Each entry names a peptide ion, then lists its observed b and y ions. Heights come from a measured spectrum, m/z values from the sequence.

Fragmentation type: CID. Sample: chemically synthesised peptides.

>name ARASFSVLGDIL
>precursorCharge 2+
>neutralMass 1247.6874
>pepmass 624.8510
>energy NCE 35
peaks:
245.1860 = 4 "y2"
386.2146 = 1 "b4"
417.2344 = 9 "y4"
445.2481 = 1 "b9++"
502.7616 = 46 "b10++"
530.3184 = 18 "y5"
533.2831 = 6 "b5"
559.3036 = 100 "b11++"
589.3324 = 1 "y11++"
716.4189 = 3 "y7"
719.3835 = 26 "b7"
832.4676 = 28 "b8"
863.4873 = 1 "y8"
889.4890 = 5 "b9"
1004.5160 = 48 "b10"
1021.5565 = 1 "y10"
1117.6000 = 4 "b11"
END

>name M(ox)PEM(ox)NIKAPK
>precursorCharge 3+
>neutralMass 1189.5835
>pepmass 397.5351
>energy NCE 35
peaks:
315.2027 = 14 "y3"
409.2336 = 43 "y7++"
443.2976 = 14 "y4"
473.7549 = 50 "y8++"
522.2813 = 100 "y9++"
522.7463 = 86 "b9++"
END

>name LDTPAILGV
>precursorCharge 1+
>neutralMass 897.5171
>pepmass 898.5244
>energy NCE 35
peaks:
401.2758 = 2 "y4"
498.2558 = 7 "b5"
569.3657 = 34 "y6"
611.3399 = 42 "b6"
670.4134 = 12 "y7"
724.4240 = 100 "b7"
781.4454 = 44 "b8"
785.4404 = 2 "y8"
END

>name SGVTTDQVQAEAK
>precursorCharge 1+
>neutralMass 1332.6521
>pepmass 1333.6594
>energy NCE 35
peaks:
546.2882 = 18 "y5"
645.3566 = 27 "y6"
773.4152 = 100 "y7"
788.3785 = 41 "b8"
888.4421 = 17 "y8"
916.4371 = 14 "b9"
987.4742 = 51 "b10"
989.4898 = 44 "y9"
1090.5375 = 59 "y10"
1116.5167 = 38 "b11"
1187.5538 = 32 "b12"
1189.6060 = 16 "y11"
END